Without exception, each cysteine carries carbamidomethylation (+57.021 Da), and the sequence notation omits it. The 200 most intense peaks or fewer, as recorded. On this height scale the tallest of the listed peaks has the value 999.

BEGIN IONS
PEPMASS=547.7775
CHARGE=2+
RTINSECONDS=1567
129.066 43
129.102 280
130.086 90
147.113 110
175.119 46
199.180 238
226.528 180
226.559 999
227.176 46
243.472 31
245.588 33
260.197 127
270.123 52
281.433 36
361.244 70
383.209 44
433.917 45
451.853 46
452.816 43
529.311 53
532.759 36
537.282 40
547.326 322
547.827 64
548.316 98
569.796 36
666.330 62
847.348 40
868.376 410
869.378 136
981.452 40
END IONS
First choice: LISDEAYQR
Chance of being right: 99%
Close rivals: none
Modified residues: none | Chemical formula: C47H75N13O17 | Matched intensity: 26% | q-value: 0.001 | Precursor neutral mass: 1093.540 Da
Interpreted peaks: 175.119 [y1], 199.180 [a2], 227.176 [b2], 537.282 [y4], 666.330 [y5], 868.376 [y7], 869.378 [y7+i], 981.452 [y8]

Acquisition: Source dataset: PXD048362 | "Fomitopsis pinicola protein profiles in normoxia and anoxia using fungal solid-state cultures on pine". Sample species: Fomitopsis pinicola. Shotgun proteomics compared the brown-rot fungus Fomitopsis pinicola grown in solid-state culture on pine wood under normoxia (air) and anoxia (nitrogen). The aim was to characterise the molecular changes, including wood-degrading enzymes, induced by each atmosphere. The protease here was trypsin. The measurements were made on Orbitrap Exploris 480.